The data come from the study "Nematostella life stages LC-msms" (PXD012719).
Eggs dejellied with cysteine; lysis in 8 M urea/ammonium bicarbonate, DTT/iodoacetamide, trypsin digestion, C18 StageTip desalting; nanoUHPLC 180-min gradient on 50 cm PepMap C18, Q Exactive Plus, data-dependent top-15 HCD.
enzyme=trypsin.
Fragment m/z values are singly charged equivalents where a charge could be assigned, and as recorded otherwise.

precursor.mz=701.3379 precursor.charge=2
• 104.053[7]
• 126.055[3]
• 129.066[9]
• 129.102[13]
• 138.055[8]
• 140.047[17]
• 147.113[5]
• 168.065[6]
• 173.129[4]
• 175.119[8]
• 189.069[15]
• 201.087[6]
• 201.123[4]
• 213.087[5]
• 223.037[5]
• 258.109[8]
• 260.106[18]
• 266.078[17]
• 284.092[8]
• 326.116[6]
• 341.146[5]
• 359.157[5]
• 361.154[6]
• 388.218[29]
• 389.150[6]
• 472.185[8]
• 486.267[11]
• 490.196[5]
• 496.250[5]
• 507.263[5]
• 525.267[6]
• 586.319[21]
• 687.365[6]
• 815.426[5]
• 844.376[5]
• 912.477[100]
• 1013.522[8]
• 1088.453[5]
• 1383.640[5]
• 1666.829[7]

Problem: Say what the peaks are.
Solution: 912.477 y(10)+, 388.218 y(4)+, 586.319 y(6)+, 260.106 b(3)+, 189.069 b(2)+, 129.102 y(1)-H2O+, 129.066 internal GA, 1013.522 y(11)+, 258.109 internal GAE, 472.185 b(5)-H2O+, 104.053 imm(M), 361.154 a(4)+, 687.365 y(7)+, 201.087 internal AE, 389.150 b(4)+, 525.267 internal PGATPT, 147.113 y(1)+, 815.426 y(9)+, 359.157 internal GAET, 507.263 y(11)++, 490.196 b(5)+

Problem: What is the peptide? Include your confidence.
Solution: MGAETPGATPTPGSK - 99%

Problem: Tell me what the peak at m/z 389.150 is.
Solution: The peak at m/z 389.150 is assigned to b(4)+, which represents the first 4 residues (MGAE), charge 1+.

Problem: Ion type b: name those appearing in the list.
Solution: b2, b3, b4 and b5.

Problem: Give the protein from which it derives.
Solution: Splicing factor 3B subunit 1 (NEMVEDRAFT_v1g241911, A7S041), residues 339 to 353 (not unique: other genes encoding it, 1).

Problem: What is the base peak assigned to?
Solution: The peak at m/z 912.477 is the ion y(10)+, which here means the last 10 residues (PGATPTPGSK), charge 1+.